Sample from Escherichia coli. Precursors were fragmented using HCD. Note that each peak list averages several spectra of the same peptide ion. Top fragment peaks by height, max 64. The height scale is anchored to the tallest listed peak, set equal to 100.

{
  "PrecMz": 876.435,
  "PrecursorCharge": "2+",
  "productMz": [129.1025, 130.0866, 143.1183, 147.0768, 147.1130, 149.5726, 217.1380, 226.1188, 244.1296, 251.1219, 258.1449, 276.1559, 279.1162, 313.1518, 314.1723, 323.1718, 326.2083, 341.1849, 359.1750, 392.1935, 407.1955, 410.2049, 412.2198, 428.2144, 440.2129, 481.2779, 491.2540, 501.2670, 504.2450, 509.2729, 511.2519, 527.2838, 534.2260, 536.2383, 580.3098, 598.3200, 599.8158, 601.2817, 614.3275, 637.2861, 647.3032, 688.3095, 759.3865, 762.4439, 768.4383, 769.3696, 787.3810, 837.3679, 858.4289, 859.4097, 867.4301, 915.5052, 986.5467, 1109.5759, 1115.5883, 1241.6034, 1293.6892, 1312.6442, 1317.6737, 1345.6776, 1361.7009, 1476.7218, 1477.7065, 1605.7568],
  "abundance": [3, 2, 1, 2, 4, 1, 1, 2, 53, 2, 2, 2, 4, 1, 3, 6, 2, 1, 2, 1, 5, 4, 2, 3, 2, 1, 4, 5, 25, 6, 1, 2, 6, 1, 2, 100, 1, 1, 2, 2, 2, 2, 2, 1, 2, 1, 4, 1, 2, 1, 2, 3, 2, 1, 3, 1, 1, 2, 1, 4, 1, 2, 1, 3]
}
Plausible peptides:
  IARDQLAFAETEMEK - 90%
Mods: none; Elemental formula: C75H122N20O26S; Bond coverage: 8 of 14; Stretches of unproven order: I1-A7
Fragment ions: {"y1": 147.1130, "y2": 276.1559, "y3": 407.1955, "y4": 536.2383, "y5": 637.2861, "y7": 837.3679, "b7": 768.4383, "b8": 915.5052, "b9": 986.5467, "b10": 1115.5883, "b12": 1345.6776, "b13": 1476.7218, "b14": 1605.7568, "y1-H2O": 129.1025, "y1-NH3": 130.0866, "y2-H2O": 258.1449, "b11-H2O^2": 599.8158, "a12": 1317.6737, "precursor-H2O^2": 867.4301, "b13 isotope": 1477.7065}